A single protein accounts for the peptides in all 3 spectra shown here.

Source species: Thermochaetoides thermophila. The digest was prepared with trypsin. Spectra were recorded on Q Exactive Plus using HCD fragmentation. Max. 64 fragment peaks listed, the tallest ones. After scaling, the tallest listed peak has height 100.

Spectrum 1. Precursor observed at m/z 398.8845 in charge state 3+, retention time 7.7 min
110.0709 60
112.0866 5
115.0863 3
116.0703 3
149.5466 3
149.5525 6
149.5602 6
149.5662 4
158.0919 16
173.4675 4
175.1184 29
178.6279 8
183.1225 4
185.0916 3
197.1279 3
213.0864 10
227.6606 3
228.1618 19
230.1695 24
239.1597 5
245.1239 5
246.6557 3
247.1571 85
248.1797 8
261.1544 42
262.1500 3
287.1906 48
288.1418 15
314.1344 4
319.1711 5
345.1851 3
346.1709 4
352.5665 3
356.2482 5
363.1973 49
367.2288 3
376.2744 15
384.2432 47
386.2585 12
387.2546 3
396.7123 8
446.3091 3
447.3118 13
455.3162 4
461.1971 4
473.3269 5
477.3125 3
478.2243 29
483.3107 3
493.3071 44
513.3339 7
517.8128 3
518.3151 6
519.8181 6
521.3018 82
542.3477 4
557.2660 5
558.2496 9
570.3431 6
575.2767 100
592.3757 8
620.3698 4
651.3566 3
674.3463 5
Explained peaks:
- 175.1184: y1 +R
- 262.1500: y2 +S
- 363.1973: y3 +T
- 478.2243: y4 +D
- 575.2767: y5 +P
- 288.1418: y5^2
- 674.3463: y6 +V
- 287.1906: b1 +(tmt)-G
- 384.2432: b2 +P
- 521.3018: b3 +H
- 261.1544: b3^2
- 620.3698: b4 +V
- 158.0919: y1-17
- 245.1239: y2-17
- 345.1851: y3-18
- 346.1709: y3-17
- 461.1971: y4-17
- 557.2660: y5-18
- 558.2496: y5-17
- 356.2482: a2
- 493.3071: a3
- 592.3757: a4
- 185.0916: int PD-28
- 197.1279: int VP
- 213.0864: int PD
- 314.1344: int PDT
- 110.0709: imm H
- 112.0866: imm R-17
- 230.1695: tag ion
Peptide call: (tmt)-GPHVPDTSR
Est. probability: 99%
Other contenders: n/a

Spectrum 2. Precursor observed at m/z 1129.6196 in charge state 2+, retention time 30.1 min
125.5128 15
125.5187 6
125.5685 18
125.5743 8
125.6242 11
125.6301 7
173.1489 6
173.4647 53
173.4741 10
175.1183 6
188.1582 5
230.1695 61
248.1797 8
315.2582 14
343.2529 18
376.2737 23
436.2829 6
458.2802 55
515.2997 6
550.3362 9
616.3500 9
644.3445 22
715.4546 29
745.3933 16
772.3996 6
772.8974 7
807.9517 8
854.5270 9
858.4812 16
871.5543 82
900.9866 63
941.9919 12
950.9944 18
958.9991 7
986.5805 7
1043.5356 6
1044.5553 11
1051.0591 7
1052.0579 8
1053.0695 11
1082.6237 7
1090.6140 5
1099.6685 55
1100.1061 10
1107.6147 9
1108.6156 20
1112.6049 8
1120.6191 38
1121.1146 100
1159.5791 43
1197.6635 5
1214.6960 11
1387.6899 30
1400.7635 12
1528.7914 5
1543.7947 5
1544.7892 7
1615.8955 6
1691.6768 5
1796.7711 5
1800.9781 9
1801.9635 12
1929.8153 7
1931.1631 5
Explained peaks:
- 376.2737: y1 +K(tmt)
- 715.4546: y4 +PLE
- 871.5543: y5 +R
- 986.5805: y6 +D
- 1099.6685: y7 +L
- 550.3362: y7^2
- 1214.6960: y8 +D
- 1400.7635: y9 +W
- 807.9517: y11^2 +TL
- 1800.9781: y13 +GE
- 900.9866: y13^2
- 343.2529: b1 +(tmt)-I
- 458.2802: b2 +D
- 515.2997: b3 +G
- 644.3445: b4 +E
- 745.3933: b5 +T
- 858.4812: b6 +L
- 1044.5553: b7 +W
- 1159.5791: b8 +D
- 1387.6899: b10 +LD
- 1543.7947: b11 +R
- 772.3996: b11^2
- 941.9919: b14^2 +PLE
- 854.5270: y5-17
- 1197.6635: y8-17
- 315.2582: a1
- 616.3500: a4
- 1120.6191: prec-18^2
- 1121.1146: prec-17^2
- 230.1695: tag ion
- 772.8974: b11^2 M+1
- 1544.7892: b11 M+1
Peptide call: (tmt)-IDGETLWDLDRPLEK(tmt)
Est. probability: 99%
Other contenders: n/a

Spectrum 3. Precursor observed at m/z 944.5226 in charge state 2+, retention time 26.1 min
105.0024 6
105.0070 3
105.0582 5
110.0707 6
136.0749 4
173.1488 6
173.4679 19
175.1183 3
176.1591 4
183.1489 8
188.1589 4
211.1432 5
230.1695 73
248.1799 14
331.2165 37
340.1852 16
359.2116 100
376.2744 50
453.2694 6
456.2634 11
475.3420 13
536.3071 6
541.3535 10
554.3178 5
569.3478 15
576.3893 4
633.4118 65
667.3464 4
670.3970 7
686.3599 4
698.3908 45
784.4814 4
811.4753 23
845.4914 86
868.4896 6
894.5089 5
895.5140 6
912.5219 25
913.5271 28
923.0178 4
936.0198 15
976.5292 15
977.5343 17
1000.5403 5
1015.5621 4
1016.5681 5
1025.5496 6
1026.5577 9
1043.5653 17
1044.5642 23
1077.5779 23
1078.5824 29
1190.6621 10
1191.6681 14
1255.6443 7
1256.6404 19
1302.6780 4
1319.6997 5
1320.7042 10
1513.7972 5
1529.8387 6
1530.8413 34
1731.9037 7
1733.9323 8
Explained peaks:
- 376.2744: y1 +K(tmt)
- 475.3420: y2 +V
- 576.3893: y3 +T
- 633.4118: y4 +G
- 845.4914: y6 +PD
- 976.5292: y7 +M
- 1077.5779: y8 +T
- 1190.6621: y9 +I
- 1319.6997: y10 +E
- 1529.8387: y12 +PI
- 359.2116: b1 +(tmt)-E
- 456.2634: b2 +P
- 569.3478: b3 +I
- 698.3908: b4 +E
- 811.4753: b5 +I
- 912.5219: b6 +T
- 1043.5653: b7 +M
- 1255.6443: b9 +PD
- 1302.6780: y10-17
- 894.5089: b6-18
- 1025.5496: b7-18
- 331.2165: a1
- 541.3535: a3
- 670.3970: a4
- 1015.5621: a7
- 936.0198: prec-17^2
- 183.1489: int PI-28
- 211.1432: int PI
- 340.1852: int PIE
- 453.2694: int PIEI
- 554.3178: int PIEIT
- 230.1695: tag ion
- 913.5271: b6 M+1
- 977.5343: y7 M+1
- 1078.5824: y8 M+1
- 1191.6681: y9 M+1
Peptide call: (tmt)-EPIEITMPDGTVK(tmt)
Est. probability: 99%
Other contenders: n/a

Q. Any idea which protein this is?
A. threonine--tRNA ligase (CTHT_0048800, G0SB41, Chaetomium thermophilum).

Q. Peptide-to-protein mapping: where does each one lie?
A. EPIEITMPDGTVK (70-82), IDGETLWDLDRPLEK (111-125), GPHVPDTSR (255-263).

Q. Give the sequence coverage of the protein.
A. The peptides cover 37 of the 788 residues, i.e. 5%.